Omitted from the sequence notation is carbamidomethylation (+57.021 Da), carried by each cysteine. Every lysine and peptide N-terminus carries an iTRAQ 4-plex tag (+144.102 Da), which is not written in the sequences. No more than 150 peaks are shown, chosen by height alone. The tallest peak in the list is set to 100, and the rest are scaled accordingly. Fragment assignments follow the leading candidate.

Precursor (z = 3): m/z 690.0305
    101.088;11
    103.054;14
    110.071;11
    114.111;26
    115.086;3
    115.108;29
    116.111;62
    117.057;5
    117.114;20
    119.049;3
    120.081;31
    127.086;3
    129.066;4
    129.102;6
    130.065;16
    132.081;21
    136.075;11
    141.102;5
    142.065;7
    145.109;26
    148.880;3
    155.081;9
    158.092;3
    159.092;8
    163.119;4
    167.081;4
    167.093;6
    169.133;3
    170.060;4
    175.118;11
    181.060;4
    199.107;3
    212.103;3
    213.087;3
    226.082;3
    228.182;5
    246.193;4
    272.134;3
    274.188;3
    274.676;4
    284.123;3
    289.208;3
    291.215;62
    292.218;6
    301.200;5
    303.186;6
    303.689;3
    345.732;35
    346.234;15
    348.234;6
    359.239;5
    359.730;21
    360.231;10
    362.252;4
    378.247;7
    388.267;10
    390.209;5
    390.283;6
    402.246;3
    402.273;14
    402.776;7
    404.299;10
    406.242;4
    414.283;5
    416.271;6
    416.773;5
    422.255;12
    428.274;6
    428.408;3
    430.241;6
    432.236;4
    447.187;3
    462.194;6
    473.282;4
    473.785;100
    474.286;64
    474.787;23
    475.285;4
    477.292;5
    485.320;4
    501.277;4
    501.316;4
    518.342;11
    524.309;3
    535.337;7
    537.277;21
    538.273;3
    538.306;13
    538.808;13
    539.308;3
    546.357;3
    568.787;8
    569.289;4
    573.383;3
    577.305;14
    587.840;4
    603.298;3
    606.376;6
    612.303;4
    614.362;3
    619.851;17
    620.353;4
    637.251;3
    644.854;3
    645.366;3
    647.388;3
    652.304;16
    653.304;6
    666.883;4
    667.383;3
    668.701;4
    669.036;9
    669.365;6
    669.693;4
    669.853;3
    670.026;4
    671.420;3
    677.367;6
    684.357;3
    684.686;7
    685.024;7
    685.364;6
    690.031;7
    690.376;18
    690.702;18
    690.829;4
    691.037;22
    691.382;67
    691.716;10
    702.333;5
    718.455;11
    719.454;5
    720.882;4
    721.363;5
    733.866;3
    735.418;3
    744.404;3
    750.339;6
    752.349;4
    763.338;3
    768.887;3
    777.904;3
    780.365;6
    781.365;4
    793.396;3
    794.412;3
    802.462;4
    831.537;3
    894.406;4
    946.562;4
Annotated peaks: reporter = 114.111 | reporter = 115.108 | reporter = 116.111 | reporter = 117.114 | imm. F = 120.081 | intact tag = 145.109 | y1-NH3+ = 158.092 | y1+ = 175.118 | y2-NH3+ = 272.134 | b2++ = 274.676 | b3++ = 303.186 | b3++ M+1 = 303.689 | b4++ = 359.730 | b4++ M+1 = 360.231 | y3+ = 390.209 | b5++ = 416.271 | b5++ M+1 = 416.773 | b6++ = 473.785 | b6++ M+1 = 474.286 | b6++ M+2 = 474.787 | b6++ M+3 = 475.285 | y4+ = 537.277 | b7++ = 538.306 | b7++ M+1 = 538.808 | b7++ M+2 = 539.308 | b8++ = 587.840 | y5+ = 652.304 | y5+ M+1 = 653.304 | precursor-NH3+++ = 684.357 | precursor+++ = 690.031 | b4+ = 718.455 | b4+ M+1 = 719.454 | y13-NH3++ = 752.349 | y6-NH3+ = 763.338 | y6+ = 780.365 | y6+ M+1 = 781.365 | b5+ = 831.537 | y7+ = 894.406 | b6+ = 946.562
Top hit: MKGLIDEVNQDFTNR (0.99)
Mods: only the fixed ones
Calculated monoisotopic mass: 2067.0663 Da
Precursor error: +1.6 ppm
Matched intensity: 42%
Bond coverage: 12 of 14
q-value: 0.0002
Observed mass: 2067.070 Da
Stretches of unproven order: M1-K2, T13-N14

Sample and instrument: The material is from Homo sapiens. The sample: material: brain vessel tissue; groups in itraq mix: control and three intracranial aneurysm subgroups (pooled). The sample was digested using trypsin. Recorded with HCD fragmentation (instrument: LTQ Orbitrap).